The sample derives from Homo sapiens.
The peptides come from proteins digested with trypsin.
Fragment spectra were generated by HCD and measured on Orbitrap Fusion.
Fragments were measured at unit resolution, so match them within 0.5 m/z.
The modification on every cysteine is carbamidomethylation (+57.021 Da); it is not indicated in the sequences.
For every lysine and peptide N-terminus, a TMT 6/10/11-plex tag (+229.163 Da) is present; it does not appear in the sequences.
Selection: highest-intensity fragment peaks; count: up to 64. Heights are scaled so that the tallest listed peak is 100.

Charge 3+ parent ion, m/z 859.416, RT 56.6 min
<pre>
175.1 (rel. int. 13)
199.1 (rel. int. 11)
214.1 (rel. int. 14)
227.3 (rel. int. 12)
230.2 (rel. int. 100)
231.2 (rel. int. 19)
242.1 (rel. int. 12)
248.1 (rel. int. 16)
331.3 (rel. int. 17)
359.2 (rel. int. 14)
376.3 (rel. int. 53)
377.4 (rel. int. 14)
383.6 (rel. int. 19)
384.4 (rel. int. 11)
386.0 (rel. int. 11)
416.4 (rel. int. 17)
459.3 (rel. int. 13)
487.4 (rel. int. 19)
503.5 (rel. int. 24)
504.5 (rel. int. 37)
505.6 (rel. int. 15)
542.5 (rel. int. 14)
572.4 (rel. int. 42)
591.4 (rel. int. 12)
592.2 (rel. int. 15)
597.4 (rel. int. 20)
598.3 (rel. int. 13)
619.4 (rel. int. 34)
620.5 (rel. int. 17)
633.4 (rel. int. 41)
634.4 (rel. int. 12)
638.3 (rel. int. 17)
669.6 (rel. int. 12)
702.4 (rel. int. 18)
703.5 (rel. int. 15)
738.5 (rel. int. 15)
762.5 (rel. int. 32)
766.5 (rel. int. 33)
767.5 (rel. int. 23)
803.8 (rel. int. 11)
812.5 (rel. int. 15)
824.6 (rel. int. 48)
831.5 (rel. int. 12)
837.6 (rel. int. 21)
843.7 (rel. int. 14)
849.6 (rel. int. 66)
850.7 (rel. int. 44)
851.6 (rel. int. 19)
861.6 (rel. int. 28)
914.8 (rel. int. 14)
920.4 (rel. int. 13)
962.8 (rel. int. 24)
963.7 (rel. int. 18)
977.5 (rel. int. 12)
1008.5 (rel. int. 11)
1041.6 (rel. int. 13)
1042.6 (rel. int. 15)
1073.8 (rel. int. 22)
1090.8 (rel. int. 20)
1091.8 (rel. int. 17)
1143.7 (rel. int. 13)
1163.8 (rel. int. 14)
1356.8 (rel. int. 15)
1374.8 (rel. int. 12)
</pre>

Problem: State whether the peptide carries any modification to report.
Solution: Yes, it is modified: oxidation on M2 and oxidation on M4.

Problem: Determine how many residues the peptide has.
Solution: 18 amino acid residues.

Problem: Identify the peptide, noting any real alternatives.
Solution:
  EM[+15.9949]LM[+15.9949]CDTSGSIQLSEEQK | very strong

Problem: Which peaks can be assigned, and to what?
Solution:
m/z 376.3: y1 +K
m/z 504.5: y2 +Q
m/z 633.4: y3 +E
m/z 762.5: y4 +E
m/z 849.6: y5 +S
m/z 962.8: y6 +L
m/z 1090.8: y7 +Q
m/z 359.2: b1 +E
m/z 619.4: b3 +M[+15.9949]L
m/z 766.5: b4 +M[+15.9949]
m/z 1041.6: b6 +CD
m/z 487.4: y2-NH3
m/z 831.5: y5-H2O
m/z 331.3: a1
m/z 591.4: a3
m/z 738.5: a4
m/z 377.4: y1 isotope
m/z 505.6: y2 isotope
m/z 620.5: b3 isotope
m/z 634.4: y3 isotope
m/z 850.7: y5 isotope
m/z 963.7: y6 isotope
m/z 1091.8: y7 isotope